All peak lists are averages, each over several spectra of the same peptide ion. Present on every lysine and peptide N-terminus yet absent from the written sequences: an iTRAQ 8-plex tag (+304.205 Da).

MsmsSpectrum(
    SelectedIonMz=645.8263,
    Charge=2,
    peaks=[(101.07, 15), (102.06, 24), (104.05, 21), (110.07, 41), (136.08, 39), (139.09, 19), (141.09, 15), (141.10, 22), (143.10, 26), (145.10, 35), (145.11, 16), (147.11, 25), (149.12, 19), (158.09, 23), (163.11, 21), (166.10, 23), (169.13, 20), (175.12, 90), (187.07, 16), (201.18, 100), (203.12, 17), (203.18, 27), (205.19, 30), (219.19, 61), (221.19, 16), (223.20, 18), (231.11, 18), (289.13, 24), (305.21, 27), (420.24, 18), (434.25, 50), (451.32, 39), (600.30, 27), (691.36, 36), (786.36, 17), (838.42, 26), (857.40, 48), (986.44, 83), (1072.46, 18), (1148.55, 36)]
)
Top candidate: EAGEFFMR
Assignment confidence: very high
Competing matches: none found
Calculated monoisotopic mass: 1289.6381 Da
Matched intensity: 33%
Bond coverage: 5 of 7
Protein's organism: Escherichia coli
Stretches of unproven order: G3-E4, F6-M7
Fragment annotation: 175.12: y1 | 434.25: b1 | 857.40: y7 | 691.36: b4 | 600.30: y4 | 305.21: cleaved tag | 838.42: b5 | 102.06: E immonium | 289.13: y2-NH3 | 158.09: y1-NH3 | 104.05: M immonium | 786.36: y6

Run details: The biological material was derived from Escherichia coli. Fragment ions were generated by HCD.